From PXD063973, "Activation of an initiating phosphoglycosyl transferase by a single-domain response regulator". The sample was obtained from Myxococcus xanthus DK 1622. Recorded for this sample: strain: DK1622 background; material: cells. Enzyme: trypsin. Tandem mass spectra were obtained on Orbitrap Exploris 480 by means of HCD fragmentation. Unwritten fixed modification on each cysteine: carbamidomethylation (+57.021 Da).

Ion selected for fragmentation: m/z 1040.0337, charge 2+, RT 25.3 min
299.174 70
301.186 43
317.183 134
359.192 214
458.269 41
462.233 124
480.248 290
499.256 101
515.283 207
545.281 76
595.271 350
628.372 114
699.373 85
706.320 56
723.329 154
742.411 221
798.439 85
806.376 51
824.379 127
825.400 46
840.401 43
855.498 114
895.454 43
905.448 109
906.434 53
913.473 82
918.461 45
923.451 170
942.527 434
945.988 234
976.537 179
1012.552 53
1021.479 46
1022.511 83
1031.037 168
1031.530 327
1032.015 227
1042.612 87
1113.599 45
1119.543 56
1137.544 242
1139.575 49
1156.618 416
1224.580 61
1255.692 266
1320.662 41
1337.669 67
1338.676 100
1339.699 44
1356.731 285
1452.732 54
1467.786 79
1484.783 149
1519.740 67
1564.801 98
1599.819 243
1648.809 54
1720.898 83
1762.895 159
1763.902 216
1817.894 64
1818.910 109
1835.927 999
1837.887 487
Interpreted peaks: y(3) +DPK 359.192; y(4) +V 458.269; y(5) +G 515.283; y(6) +L 628.372; y(7) +N 742.411; y(8) +I 855.498; y(9) +S 942.527; y(11) +DV 1156.618; y(12) +V 1255.692; y(13) +T 1356.731; y(14) +Q 1484.783; y(15) +D 1599.819; y(16) +Y 1762.895; y(17)^2 +K 945.988; b(3) +STK 317.183; b(4) +Y 480.248; b(5) +D 595.271; b(6) +Q 723.329; b(7) +T 824.379; b(8) +V 923.451; b(10) +DV 1137.544; b(11) +S 1224.580; b(12) +I 1337.669; b(14) +NL 1564.801; b(16) +GV 1720.898; b(17) +D 1835.927; b(17)^2 918.461; y(11)-NH3 1139.575; y(13)-NH3 1339.699; y(14)-NH3 1467.786; b(3)-H2O 299.174; b(4)-H2O 462.233; b(7)-H2O 806.376; b(8)-H2O 905.448; b(8)-NH3 906.434; b(10)-H2O 1119.543; b(17)-H2O 1817.894; b(17)-NH3 1818.910; a(8) 895.454; precursor-H2O^2 1031.037; precursor-NH3^2 1031.530; b(12) M+1 1338.676; y(16) M+1 1763.902
Hits:
* STKYDQTVDVSINLGVDPK (0.98)
Modified residues: none
Chemical formula: C90H147N23O33
Theoretical neutral mass: 2078.0532 Da
Precursor mass error: -0.2 ppm
Share of listed intensity explained: 79%
Cleavages seen: 15 of 18
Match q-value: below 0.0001
Residues whose order the peaks leave open: S1-T2, D9-V10, P18-K19